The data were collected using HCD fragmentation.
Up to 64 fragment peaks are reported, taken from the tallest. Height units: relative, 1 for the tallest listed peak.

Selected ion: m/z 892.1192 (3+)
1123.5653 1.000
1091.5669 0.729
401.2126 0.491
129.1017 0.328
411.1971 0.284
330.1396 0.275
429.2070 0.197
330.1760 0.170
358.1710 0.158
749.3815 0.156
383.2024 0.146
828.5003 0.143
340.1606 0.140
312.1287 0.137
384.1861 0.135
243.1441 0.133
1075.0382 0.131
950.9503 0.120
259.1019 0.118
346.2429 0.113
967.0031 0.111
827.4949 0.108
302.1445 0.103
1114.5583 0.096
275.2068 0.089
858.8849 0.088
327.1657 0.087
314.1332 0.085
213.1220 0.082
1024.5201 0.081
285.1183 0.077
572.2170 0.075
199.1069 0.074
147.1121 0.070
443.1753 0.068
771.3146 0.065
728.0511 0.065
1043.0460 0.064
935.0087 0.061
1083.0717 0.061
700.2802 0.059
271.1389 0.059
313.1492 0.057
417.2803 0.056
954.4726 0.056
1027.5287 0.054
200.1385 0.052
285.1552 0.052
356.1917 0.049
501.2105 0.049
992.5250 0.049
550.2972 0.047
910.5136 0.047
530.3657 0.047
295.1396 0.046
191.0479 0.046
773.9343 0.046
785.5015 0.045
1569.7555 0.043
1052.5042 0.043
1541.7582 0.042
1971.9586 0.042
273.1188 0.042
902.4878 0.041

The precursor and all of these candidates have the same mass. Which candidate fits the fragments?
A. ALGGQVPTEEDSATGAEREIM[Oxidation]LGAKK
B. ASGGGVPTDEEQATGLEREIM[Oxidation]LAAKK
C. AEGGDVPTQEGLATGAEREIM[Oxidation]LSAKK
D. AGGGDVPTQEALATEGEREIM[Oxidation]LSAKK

Selected: B, ASGGGVPTDEEQATGLEREIM[Oxidation]LAAKK. Looking at matched b and y ions, we get 4 for A, 14 for B, 3 for C and 3 for D.

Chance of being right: 99%
Labelled peaks: y20²⁺ (1123.5653); y20-CH4SO²⁺ (1091.5669); a6 (401.2126); y1-H2O (129.1017); b6-H2O (411.1971); b5 (330.1396); b6 (429.2070); QATG internal (358.1710); b5-H2O (312.1287); y19²⁺ (1075.0382); SGGG internal (259.1019); y3 (346.2429); y17²⁺ (967.0031); a5 (302.1445); y20-H2O²⁺ (1114.5583); y2 (275.2068); PTD internal (314.1332); y18²⁺ (1024.5201); PTDEE internal (572.2170); y1 (147.1121); PTDE internal (443.1753); y19-CH4SO²⁺ (1043.0460); y17-CH4SO²⁺ (935.0087); PTDEEQ internal (700.2802); GGGV internal (271.1389); y4 (417.2803); y5 (530.3657); y14²⁺ (773.9343); b4 (273.1188); y16²⁺ (902.4878)